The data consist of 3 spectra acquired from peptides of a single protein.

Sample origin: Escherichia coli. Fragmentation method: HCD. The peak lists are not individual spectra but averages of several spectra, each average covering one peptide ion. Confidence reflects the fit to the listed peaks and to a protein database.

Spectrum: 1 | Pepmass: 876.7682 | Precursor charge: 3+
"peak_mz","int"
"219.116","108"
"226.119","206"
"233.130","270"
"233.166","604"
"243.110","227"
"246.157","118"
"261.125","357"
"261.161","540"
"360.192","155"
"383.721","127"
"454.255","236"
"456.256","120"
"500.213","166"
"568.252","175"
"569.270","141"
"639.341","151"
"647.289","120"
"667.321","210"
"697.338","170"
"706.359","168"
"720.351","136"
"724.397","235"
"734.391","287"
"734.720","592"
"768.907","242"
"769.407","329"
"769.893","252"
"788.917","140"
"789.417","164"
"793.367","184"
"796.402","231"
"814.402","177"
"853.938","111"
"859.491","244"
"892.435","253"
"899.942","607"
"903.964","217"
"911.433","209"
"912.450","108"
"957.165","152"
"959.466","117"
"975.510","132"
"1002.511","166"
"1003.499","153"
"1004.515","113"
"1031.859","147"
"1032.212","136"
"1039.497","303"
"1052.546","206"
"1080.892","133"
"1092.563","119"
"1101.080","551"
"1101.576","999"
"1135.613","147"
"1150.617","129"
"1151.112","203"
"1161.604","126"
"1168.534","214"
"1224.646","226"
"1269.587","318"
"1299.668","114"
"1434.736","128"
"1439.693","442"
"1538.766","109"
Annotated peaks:
m/z 246.157: y2 +AR
m/z 454.255: y4 +AH
m/z 697.338: y6 +QD
m/z 796.402: y7 +V
m/z 911.433: y8 +D
m/z 1039.497: y9 +Q
m/z 1168.534: y10 +E
m/z 1269.587: y11 +T
m/z 1439.693: y13 +GL
m/z 720.351: y13++
m/z 1538.766: y14 +V
m/z 769.893: y14++
m/z 899.942: y16++ +PY
m/z 219.116: y4-NH3++
m/z 360.192: int. PYV
m/z 912.450: y8 isotope
Likeliest peptide: GTTSLAEGLPYVGLTEQDVQDAHAR
Certainty: 99%

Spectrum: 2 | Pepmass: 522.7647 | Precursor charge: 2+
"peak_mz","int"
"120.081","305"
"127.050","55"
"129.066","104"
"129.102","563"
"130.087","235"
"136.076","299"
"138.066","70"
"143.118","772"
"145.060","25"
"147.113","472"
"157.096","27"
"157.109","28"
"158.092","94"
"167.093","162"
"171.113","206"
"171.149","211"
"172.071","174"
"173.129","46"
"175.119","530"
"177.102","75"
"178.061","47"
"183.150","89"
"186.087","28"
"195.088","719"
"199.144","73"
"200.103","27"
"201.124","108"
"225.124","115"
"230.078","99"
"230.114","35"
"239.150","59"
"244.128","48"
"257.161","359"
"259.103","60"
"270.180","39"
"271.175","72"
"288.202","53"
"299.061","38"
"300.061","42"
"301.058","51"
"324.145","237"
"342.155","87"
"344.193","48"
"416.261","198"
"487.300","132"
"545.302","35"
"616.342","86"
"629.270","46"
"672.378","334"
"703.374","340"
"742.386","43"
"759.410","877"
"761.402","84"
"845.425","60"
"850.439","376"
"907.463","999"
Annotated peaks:
m/z 175.119: y1 +R
m/z 288.202: y2 +L
m/z 416.261: y3 +Q
m/z 545.302: y4 +E
m/z 616.342: y5 +A
m/z 703.374: y6 +S
m/z 850.439: y7 +F
m/z 907.463: y8 +G
m/z 195.088: b2 +HG
m/z 342.155: b3 +F
m/z 629.270: b6 +SAE
m/z 157.109: y1-H2O
m/z 158.092: y1-NH3
m/z 271.175: y2-NH3
m/z 324.145: b3-H2O
m/z 167.093: a2
m/z 120.081: imm(F)
Likeliest peptide: HGFSAEQLR
Certainty: 99%

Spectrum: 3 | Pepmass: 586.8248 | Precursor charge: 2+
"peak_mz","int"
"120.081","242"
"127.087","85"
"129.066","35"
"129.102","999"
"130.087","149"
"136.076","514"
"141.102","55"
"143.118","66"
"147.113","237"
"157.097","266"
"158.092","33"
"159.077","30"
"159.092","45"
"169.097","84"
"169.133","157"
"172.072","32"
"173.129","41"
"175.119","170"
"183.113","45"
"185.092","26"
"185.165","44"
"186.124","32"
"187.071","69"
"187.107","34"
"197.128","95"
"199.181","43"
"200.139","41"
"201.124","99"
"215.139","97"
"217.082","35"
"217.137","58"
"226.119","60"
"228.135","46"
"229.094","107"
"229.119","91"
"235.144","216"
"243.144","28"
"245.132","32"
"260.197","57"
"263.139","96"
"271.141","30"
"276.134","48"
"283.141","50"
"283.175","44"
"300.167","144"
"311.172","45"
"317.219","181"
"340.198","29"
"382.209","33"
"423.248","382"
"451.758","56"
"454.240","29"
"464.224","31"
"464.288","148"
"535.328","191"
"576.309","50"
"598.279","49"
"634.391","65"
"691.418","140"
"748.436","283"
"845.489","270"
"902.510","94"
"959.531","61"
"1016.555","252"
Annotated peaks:
m/z 147.113: y1 +K
m/z 260.197: y2 +L
m/z 317.219: y3 +G
m/z 464.288: y4 +F
m/z 535.328: y5 +A
m/z 634.391: y6 +V
m/z 691.418: y7 +G
m/z 748.436: y8 +G
m/z 845.489: y9 +P
m/z 423.248: y9++
m/z 902.510: y10 +G
m/z 451.758: y10++
m/z 959.531: y11 +G
m/z 1016.555: y12 +G
m/z 157.097: b2 +GV
m/z 271.141: b4 +GG
m/z 130.087: y1-NH3
m/z 464.224: b7-H2O
m/z 129.102: a2
m/z 186.124: a3
m/z 243.144: a4
m/z 172.072: int. GGG
m/z 228.135: int. GVA
m/z 276.134: int. AFG
m/z 311.172: int. PGGV
m/z 382.209: int. PGGVA
m/z 120.081: imm(F)
Likeliest peptide: GVGGGPGGVAFGLK
Certainty: 99%

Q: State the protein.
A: D-serine dehydratase (dsdA, P00926).

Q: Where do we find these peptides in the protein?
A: GTTSLAEGLPYVGLTEQDVQDAHAR (31-55), GVGGGPGGVAFGLK (279-292), HGFSAEQLR (407-415).

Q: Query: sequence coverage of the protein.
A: Of 442 residues, they cover 48 (11%).